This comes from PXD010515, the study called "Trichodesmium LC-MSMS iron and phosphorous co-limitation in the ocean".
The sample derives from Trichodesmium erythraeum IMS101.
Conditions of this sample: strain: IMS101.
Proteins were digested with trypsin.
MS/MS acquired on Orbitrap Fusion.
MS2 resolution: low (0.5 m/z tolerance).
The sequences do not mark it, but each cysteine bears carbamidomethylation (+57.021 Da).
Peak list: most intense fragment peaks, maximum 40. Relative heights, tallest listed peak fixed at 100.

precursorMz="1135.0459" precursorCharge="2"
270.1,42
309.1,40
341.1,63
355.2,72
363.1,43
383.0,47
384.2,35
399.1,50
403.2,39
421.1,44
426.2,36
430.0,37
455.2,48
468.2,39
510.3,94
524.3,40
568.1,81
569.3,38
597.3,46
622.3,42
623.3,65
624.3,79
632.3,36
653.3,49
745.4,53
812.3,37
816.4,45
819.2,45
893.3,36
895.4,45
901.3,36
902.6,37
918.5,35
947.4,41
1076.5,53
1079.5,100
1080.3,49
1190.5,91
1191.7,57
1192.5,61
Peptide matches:
* WPDGLMTYDPQTQILFTDK 90%
Modifications: none | Elemental formula: C104H153N23O32S | Calculated mass: 2268.0773 Da | Intensity explained: 30% | Bonds covered: 6 of 18 | Observed mass: 2268.077 Da
What each peak is: 363.1 is y3, 399.1 is b3, 510.3 is y4, 623.3 is y5, 653.3 is y11 2+, 1079.5 is b9, 1080.3 is b9 M+1, 1190.5 is y10, 1191.7 is y10 M+1